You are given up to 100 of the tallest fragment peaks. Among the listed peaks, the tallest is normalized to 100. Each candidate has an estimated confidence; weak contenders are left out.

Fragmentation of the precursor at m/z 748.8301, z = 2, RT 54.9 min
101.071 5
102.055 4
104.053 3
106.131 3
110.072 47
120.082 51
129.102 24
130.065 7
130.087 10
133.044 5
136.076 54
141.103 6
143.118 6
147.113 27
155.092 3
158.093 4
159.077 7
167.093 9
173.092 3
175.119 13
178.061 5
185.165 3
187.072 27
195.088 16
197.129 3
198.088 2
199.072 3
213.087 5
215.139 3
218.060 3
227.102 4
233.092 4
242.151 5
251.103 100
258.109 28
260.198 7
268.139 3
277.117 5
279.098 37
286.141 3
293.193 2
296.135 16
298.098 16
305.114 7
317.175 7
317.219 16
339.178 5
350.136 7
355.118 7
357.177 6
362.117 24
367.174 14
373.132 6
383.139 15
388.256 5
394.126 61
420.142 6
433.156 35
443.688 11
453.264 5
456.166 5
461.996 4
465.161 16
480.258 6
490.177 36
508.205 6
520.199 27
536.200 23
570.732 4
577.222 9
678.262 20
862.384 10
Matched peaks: 383.14: y3; 520.20: y4; 577.22: y5; 678.26: y6; 862.38: y8; 279.10: b2; 394.13: b3; 465.16: b4; 536.20: b5; 251.10: a2; 508.21: a5; 159.08: internal TG; 167.09: internal GH-CO; 173.09: internal AT; 187.07: internal DA; 195.09: internal GH; 218.06: internal C(cam)G; 242.15: internal AAV; 258.11: internal DAA; 296.14: internal TGH; 298.10: internal HC(cam); 350.14: internal YDA; 355.12: internal GHC(cam); 357.18: internal DAAV; 367.17: internal ATGH; 456.17: internal TGHC(cam); 110.07: imm H; 120.08: imm F; 133.04: imm C(cam); 136.08: imm Y
Best candidate: DYDAAVIATGHC(cam)GF (confidence 99%)
Modified residues: carbamidomethylation on C12; Elemental formula: C65H93N17O22S; Theoretical neutral mass: 1495.6402 Da; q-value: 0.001; Measured neutral mass: 1495.646 Da; Peptide ends: one end was not made by the enzyme; Residues the ladder does not order: D1-Y2, I7-A8, C12-F14

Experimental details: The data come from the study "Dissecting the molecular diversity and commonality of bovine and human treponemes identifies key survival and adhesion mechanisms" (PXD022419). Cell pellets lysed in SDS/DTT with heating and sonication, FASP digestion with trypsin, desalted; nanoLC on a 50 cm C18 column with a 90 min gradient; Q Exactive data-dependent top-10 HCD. Recorded for this sample: material: cell pellet. For digestion, trypsin was used. Which instrument? Q Exactive.